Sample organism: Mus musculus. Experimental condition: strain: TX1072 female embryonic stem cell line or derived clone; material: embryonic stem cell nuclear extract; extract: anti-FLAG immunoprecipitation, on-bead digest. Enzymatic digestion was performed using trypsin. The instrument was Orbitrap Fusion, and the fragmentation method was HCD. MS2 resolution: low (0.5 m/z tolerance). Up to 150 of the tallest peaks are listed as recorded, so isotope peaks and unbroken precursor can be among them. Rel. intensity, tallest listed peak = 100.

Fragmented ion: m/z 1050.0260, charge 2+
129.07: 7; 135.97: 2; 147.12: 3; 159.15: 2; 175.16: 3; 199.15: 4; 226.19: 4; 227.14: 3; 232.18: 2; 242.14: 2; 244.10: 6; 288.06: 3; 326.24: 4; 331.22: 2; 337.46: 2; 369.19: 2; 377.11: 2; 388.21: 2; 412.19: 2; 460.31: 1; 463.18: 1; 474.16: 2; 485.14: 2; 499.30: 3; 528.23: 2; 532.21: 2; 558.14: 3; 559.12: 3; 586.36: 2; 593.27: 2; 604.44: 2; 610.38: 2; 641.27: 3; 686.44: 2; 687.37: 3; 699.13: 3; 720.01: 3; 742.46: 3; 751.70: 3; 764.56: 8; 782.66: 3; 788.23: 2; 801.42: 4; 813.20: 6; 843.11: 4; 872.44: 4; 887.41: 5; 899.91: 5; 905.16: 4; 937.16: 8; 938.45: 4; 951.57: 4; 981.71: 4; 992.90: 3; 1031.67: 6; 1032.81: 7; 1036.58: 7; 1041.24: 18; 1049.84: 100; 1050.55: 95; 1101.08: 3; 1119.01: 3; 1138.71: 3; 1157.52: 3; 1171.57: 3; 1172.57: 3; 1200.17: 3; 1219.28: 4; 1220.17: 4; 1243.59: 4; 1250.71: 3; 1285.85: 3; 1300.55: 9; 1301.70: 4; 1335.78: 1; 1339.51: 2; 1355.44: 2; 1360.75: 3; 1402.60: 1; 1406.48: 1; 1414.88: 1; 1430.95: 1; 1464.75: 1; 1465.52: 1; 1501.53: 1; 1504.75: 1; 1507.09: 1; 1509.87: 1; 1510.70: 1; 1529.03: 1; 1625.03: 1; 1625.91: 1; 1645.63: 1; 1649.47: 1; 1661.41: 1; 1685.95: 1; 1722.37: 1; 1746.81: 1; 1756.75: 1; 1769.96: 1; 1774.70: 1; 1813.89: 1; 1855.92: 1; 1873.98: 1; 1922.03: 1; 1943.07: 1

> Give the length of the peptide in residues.
The peptide is 19 residues long.

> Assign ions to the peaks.
147.12 (y1), 244.10 (y2), 331.22 (y3), 388.21 (y4), 604.44 (y6), 1243.59 (y11), 1300.55 (y12), 764.56 (y14(2+)), 887.41 (y16(2+)), 937.16 (y17(2+)), 326.24 (b3), 686.44 (b6), 1339.51 (b12), 129.07 (y1-18), 226.19 (y2-18), 742.46 (y7-18), 872.44 (y8-17), 1509.87 (y14-18), 1625.91 (y15-17), 1756.75 (y16-17), 199.15 (a2), 1041.24 (precursor-18(2+)), 1301.70 (y12+i)

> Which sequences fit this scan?
LIVMDNLGPEQERDTGSPK
Probability: 0.99

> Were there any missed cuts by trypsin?
1: after R13.

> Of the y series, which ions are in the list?
y1, y2, y3, y4, y6, y11, y12, y14, y16 and y17.